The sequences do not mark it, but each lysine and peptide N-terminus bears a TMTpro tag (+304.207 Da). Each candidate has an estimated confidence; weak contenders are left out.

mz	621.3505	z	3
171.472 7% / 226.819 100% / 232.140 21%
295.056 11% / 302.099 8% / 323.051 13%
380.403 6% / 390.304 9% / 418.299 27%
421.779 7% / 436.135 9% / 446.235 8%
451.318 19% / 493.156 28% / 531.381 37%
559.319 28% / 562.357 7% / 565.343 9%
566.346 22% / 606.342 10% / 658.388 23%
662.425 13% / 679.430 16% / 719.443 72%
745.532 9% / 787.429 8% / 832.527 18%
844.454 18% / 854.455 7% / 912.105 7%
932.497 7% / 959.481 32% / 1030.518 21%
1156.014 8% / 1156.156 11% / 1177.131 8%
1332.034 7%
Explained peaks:
  232.140 y2 +GR
  446.235 y4 +VD
  559.319 y5 +L
  658.388 y6 +V
  787.429 y7 +E
  844.454 y8 +G
  959.481 y9 +D
  1030.518 y10 +A
  418.299 b1 +L
  531.381 b2 +I
  662.425 b3 +M
  719.443 b4 +G
  832.527 b5 +L
  390.304 a1
  302.099 int DGE
Top hit: LIMGLADGEVLVDGR
ID confidence: 99%
Theoretical neutral mass: 1861.0304 Da
Explained intensity: 51%
Bonds covered: 12 of 14
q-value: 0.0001
Neutral mass: 1861.030 Da

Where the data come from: The peptides result from digestion with trypsin. Measured on Orbitrap Fusion Lumos.